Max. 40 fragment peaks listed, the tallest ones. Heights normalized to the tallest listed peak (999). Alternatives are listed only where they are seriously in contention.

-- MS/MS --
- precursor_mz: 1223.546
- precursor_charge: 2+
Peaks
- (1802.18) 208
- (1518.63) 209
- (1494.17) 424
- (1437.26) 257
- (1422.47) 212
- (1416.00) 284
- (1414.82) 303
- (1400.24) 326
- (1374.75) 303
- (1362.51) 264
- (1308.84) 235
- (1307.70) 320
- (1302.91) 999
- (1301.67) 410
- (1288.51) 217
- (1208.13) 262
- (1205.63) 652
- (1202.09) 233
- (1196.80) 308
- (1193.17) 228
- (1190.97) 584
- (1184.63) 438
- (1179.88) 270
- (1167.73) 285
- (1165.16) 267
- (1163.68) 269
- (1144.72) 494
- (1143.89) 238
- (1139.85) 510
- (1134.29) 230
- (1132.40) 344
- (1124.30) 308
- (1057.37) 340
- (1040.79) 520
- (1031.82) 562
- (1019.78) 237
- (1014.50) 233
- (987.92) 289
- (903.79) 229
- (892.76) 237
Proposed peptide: [Gln->pyro-Glu]-QAEM[Oxidation]VTDEGAIYVTSNAGYNWK (high, 90%)
Modified residues: cyclisation to pyroglutamate on the N-terminus and oxidation on M4
Calculated mass: 2445.0795 Da
Bond coverage: 5 of 21
Measured neutral mass: 2445.077 Da
Fragment matches:
m/z 903.79: b8
m/z 1014.50: b10-NH3
m/z 1031.82: b10
m/z 1040.79: y9
m/z 1139.85: y10
m/z 1144.72: b11
m/z 1302.91: y11
m/z 1307.70: b12
m/z 1308.84: b12 isotope
m/z 1416.00: y12

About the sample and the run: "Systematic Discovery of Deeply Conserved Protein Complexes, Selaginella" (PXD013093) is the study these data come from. The sample was taken from Selaginella moellendorffii. The sample: run type: fraction series; material: green tissue; extract: native protein extract, size exclusion chromatography; fraction: SEC fraction 30. The protease used was trypsin. The spectra were recorded on Orbitrap Fusion Lumos. Fragment tolerance: 0.5 m/z.